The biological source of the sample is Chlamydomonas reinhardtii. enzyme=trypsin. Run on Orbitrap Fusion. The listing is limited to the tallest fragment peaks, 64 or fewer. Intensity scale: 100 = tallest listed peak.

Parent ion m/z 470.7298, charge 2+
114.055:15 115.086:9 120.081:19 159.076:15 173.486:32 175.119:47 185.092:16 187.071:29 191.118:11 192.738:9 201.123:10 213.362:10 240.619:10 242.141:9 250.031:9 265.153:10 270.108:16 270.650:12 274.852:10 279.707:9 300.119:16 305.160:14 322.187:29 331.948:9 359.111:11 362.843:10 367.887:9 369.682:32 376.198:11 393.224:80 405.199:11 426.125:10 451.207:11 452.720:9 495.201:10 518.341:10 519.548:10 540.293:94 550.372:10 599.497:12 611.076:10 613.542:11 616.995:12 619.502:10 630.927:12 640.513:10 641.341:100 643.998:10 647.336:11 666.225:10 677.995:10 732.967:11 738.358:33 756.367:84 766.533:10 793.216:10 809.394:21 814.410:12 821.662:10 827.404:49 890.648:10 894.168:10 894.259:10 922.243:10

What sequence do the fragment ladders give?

The precursor's neutral mass is 939.445 Da, given m/z 470.7298 and charge 2+.

y ladder (C-terminus first), start = water + proton (19.018):
y1 175.119: +156.101 = R
y2 322.187: +147.068 = F
y3 393.224: +71.037 = A
y4 540.293: +147.069 = F
y5 641.341: +101.048 = T
y6 756.367: +115.026 = D
y7 827.404: +71.037 = A
Delta (MH+ - last y): 113.05 = A with the terminal +42.01

b series, N-terminal residue first, counted from a proton (1.007):
b1 114.055: +113.048 = A with the terminal +42.01
b2 185.092: +71.037 = A
b3 300.119: +115.027 = D

The matched peptide reads (ac)-AADTFAFR and has a calculated mass of 939.445 Da.

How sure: 99%
Identified fragments: 641.34 (y5), 540.29 (y4), 756.37 (y6), 393.22 (y3), 827.40 (y7), 175.12 (y1), 738.36 (y6-H2O), 369.68 (y6-H2O^2), 187.07 (AD internal), 322.19 (y2), 809.39 (y7-H2O), 120.08 (imm(F)), 185.09 (b2), 300.12 (b3), 159.08 (AD-CO internal), 114.06 (b1), 305.16 (y2-NH3), 270.65 (y4^2), 376.20 (y3-NH3), 405.20 (y7-H2O^2)